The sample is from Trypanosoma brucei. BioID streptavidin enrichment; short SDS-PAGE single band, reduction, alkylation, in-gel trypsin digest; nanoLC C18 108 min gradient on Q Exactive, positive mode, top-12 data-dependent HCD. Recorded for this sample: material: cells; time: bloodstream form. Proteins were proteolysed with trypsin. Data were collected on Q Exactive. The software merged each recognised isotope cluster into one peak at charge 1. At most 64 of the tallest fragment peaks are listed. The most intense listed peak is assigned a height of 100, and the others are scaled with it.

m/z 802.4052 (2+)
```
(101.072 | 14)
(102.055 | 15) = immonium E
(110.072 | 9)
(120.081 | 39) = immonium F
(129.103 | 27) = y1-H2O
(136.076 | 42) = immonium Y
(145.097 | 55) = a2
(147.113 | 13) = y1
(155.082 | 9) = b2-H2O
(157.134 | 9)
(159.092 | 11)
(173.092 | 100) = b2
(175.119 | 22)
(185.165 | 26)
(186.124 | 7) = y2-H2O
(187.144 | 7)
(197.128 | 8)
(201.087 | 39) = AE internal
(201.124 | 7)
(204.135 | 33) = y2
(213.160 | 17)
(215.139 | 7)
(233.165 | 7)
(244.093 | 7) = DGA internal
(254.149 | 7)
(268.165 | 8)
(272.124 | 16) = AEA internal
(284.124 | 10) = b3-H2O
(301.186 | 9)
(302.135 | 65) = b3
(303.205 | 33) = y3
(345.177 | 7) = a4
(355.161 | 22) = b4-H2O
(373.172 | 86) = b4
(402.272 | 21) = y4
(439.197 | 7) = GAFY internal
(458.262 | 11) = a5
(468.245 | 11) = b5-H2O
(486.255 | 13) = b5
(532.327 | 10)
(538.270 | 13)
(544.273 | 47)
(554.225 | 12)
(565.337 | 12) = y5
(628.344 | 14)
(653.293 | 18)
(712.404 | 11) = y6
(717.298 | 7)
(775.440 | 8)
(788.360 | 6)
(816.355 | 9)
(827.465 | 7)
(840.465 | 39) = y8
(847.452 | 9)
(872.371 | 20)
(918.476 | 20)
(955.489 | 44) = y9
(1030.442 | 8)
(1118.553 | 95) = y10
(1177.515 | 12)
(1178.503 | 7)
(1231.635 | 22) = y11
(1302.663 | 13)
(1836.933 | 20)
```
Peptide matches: {"TAEAIYDGAFYVVGK": "99%"}
Theoretical neutral mass: 1602.7930 Da | Error: +1.8 ppm | Explained intensity: 68% | Cleavages seen: 12 of 14 | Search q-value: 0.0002 | Neutral mass: 1602.796 Da